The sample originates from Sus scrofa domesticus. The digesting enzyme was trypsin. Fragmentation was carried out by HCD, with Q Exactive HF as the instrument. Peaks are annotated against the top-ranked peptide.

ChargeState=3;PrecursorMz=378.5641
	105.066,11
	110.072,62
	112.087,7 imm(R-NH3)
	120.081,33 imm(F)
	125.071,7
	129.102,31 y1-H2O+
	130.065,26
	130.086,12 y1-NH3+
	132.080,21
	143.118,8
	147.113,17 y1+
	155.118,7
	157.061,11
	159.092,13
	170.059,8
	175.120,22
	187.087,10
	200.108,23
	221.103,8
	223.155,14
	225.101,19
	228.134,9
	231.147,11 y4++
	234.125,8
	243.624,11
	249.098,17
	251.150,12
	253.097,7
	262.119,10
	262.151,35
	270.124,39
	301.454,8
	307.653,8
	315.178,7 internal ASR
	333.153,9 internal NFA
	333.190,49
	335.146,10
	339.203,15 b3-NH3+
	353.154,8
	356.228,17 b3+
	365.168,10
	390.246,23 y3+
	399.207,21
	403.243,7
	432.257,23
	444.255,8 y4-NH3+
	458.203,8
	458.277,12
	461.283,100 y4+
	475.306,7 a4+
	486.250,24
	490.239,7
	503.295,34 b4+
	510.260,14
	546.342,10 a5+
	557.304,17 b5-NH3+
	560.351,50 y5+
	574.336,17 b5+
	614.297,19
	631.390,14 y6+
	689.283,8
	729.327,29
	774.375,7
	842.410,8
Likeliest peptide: KLNFAVASRK
ID confidence: high, 99%
Calculated mass: 1132.6717 Da
Precursor error: -1.1 ppm
Explained intensity: 39%
Backbone bonds with an ion: 6 of 9
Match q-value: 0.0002
Order taken from the database: K1-N3, S8-R9